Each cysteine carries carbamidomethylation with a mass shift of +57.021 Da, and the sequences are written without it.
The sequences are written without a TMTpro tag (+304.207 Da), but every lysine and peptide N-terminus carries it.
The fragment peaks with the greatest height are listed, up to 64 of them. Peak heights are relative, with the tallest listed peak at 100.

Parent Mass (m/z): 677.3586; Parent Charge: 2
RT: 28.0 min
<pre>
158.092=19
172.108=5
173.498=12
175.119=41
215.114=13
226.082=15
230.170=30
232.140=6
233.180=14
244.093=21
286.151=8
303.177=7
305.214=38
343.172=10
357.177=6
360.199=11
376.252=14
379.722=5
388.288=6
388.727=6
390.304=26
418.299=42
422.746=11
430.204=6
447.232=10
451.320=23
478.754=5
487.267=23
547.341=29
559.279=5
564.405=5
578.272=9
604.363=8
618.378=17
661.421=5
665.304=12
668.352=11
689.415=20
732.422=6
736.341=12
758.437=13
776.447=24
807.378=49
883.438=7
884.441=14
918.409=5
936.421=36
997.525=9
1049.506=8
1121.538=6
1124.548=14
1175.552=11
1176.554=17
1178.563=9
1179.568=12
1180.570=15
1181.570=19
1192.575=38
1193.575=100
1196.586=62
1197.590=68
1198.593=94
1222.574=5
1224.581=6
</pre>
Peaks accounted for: 175.119 -> y1 | 232.140 -> y2 | 303.177 -> y3 | 360.199 -> y4 | 447.232 -> y5 | 578.272 -> y6 | 665.304 -> y7 | 736.341 -> y8 | 807.378 -> y9 | 936.421 -> y10 | 418.299 -> b1 | 547.341 -> b2 | 618.378 -> b3 | 689.415 -> b4 | 776.447 -> b5 | 158.092 -> y1-NH3 | 215.114 -> y2-NH3 | 286.151 -> y3-NH3 | 343.172 -> y4-NH3 | 430.204 -> y5-NH3 | 918.409 -> y10-H2O | 758.437 -> b5-H2O | 390.304 -> a1 | 661.421 -> a4 | 668.352 -> p-H2O++ | 305.214 -> cleaved tag
Candidate: IEAASMSGAGR
ID confidence: 0.99
Modified residues: only the fixed ones
Elemental formula: C49[13C]7H97N15[15N]2O19S
Monoisotopic mass: 1352.7043 Da
Share of listed intensity explained: 40%
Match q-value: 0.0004
Taxon: Rattus norvegicus
Precursor neutral mass: 1352.703 Da

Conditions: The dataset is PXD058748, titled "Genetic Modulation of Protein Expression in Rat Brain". Species of origin: Rattus norvegicus. Conditions of this sample: material: whole brain. The protease here was trypsin. The spectra come from Orbitrap Fusion, and fragmentation was by HCD.